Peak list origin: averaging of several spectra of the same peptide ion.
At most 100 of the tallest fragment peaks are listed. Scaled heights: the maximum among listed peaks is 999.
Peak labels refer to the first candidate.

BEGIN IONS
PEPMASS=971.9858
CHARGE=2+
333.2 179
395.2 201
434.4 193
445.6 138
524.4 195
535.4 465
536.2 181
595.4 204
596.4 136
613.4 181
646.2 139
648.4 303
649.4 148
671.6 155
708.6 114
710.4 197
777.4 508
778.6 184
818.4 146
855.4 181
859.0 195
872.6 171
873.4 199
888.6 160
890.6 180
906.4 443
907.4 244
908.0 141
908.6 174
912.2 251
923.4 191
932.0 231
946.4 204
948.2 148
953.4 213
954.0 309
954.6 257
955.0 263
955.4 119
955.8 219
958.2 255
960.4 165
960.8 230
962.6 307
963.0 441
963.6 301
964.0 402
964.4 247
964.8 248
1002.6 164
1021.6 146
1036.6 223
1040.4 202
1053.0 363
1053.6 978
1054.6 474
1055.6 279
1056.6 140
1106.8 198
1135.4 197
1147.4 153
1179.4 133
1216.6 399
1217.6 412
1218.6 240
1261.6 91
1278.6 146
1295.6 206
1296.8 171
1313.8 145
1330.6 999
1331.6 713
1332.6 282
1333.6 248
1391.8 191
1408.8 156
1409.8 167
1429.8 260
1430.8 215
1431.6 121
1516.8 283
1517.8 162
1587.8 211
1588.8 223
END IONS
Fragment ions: 333.2 = y3; 434.4 = y4; 535.4 = y5; 648.4 = y6; 777.4 = y7; 906.4 = y8; 1053.6 = y9; 1216.6 = y10; 1330.6 = y11; 1429.8 = y12; 1516.8 = y13; 1587.8 = y14; 859.0 = y15^2+; 613.4 = b6; 890.6 = b8; 1295.6 = b11; 1408.8 = b12; 595.4 = b6-H2O; 710.4 = b7-NH3; 872.6 = b8-H2O; 873.4 = b8-NH3; 1278.6 = b11-NH3; 1391.8 = b12-NH3; 963.0 = p-H2O^2+; 649.4 = y6 isotope; 778.6 = y7 isotope; 907.4 = y8 isotope; 1054.6 = y9 isotope; 1331.6 = y11 isotope; 1409.8 = b12 isotope; 1430.8 = y12 isotope; 1517.8 = y13 isotope; 1588.8 = y14 isotope
First choice: LLEASVNYFEEITTGEK
Est. probability: 0.99
Mods: none
Elemental formula: C87H135N19O31
Calculated monoisotopic mass: 1941.9571 Da
Matched intensity: 49%

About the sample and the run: Sample from Danio rerio. Peptides were fragmented with CID. MS2 resolution: low (0.5 m/z tolerance).